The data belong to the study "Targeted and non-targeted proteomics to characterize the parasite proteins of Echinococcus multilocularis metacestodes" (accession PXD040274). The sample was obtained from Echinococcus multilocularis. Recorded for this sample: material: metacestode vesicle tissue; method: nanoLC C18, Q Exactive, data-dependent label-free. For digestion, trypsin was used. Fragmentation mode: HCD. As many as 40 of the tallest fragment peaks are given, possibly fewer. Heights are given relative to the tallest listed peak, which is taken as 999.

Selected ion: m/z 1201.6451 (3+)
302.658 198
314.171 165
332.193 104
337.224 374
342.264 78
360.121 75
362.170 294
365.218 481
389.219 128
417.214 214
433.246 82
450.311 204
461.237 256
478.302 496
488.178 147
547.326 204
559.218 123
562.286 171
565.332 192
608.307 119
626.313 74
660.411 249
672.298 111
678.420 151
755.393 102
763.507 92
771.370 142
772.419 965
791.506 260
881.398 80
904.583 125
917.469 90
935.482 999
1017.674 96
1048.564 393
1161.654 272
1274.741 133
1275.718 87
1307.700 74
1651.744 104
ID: FVDVFGTDPDM(ox)QALVPGPILSLLLLYPLTENAK
P(correct): 90%
Also possible: none found
Mods: oxidation on M11
Cleavages seen: 12 of 32
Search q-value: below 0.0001
Protein match: Ubiquitin carboxyl-terminal hydrolase (EmuJ_001029600, A0A068YDF7)
Position in protein: 28-60
Residues the ladder does not order: F1-D3, G6-D8, P9-V15, P16-L22, P27-L28, T29-E30, N31-K33
Marked peaks: 314.17: internal VDV; 332.19: y3; 360.12: internal PDM(ox); 362.17: b3; 365.22: internal PGPI; 433.25: a4; 461.24: b4; 478.30: internal PGPIL; 488.18: internal PDM(ox)Q; 559.22: internal PDM(ox)QA; 562.29: y5; 565.33: internal PGPILS; 608.31: b5; 626.31: internal PLTENA; 672.30: internal PDM(ox)QAL; 755.39: y7-NH3; 772.42: y7; 881.40: b8; 917.47: y8-H2O; 935.48: y8; 1048.56: y9; 1161.65: y10; 1274.74: y11; 1651.74: b15